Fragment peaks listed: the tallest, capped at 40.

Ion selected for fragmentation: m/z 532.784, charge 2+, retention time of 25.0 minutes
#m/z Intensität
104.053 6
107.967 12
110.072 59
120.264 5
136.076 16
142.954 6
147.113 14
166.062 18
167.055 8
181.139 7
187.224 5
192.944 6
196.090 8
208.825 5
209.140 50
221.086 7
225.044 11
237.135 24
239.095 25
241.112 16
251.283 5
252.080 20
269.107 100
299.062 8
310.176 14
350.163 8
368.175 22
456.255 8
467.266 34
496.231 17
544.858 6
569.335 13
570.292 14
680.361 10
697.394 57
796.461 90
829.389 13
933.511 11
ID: MHVQLSTSR(+6)
Confidence: 99%
Elemental formula: C37[13C]6H75N15O14S | Measured neutral mass: 1063.553 Da | Order taken from the database: S6-S8
Explained peaks: 104.053 = immonium M | 110.072 = immonium H | 181.139 = y1 | 209.140 = internal-HV-CO | 237.135 = internal-HV | 241.112 = a2 | 269.107 = b2 | 350.163 = b3-H2O | 368.175 = b3 | 456.255 = y4 | 467.266 = y8++ | 496.231 = b4 | 569.335 = y5 | 680.361 = y6-NH3 | 697.394 = y6 | 796.461 = y7 | 933.511 = y8

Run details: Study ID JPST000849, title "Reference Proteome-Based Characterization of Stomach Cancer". This one is from Homo sapiens. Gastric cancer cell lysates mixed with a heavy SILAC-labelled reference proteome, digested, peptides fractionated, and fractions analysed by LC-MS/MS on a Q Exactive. Experimental condition: strain: SNU-1; material: cells; health: stomach cancer; fraction: fraction 7. Digestion enzyme: trypsin. Acquired on Q Exactive with HCD.